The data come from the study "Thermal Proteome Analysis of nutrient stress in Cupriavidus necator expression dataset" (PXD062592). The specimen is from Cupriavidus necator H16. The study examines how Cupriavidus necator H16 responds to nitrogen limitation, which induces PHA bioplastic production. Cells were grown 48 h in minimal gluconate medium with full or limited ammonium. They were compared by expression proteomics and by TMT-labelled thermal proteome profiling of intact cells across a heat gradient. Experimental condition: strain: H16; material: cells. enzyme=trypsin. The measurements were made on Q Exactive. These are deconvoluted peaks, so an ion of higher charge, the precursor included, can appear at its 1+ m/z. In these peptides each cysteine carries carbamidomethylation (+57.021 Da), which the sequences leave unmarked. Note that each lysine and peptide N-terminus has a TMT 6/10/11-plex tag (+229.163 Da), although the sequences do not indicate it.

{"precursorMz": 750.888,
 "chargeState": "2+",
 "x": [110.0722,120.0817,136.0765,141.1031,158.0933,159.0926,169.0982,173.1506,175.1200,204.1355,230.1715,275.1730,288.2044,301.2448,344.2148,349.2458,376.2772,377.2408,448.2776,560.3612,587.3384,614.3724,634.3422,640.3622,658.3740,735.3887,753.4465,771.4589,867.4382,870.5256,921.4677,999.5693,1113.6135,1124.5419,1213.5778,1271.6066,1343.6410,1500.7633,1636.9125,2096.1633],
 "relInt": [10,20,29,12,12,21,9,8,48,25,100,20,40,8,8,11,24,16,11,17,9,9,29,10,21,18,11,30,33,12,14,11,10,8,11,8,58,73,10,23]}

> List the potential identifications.
  FAADTWYEIR (confidence 99%)

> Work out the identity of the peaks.
immonium F 120.0817 | immonium Y 136.0765 | y1-NH3 158.0933 | immonium W 159.0926 | y1 175.1200 | tag ion 230.1715 | y2 288.2044 | a1 349.2458 | b1 377.2408 | b2 448.2776 | b4 634.3422 | b5 735.3887 | y6 867.4382 | b6 921.4677 | y9 1124.5419 | b8 1213.5778

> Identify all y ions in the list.
y1, y2, y6 and y9.

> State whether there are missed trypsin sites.
Missed sites: 0.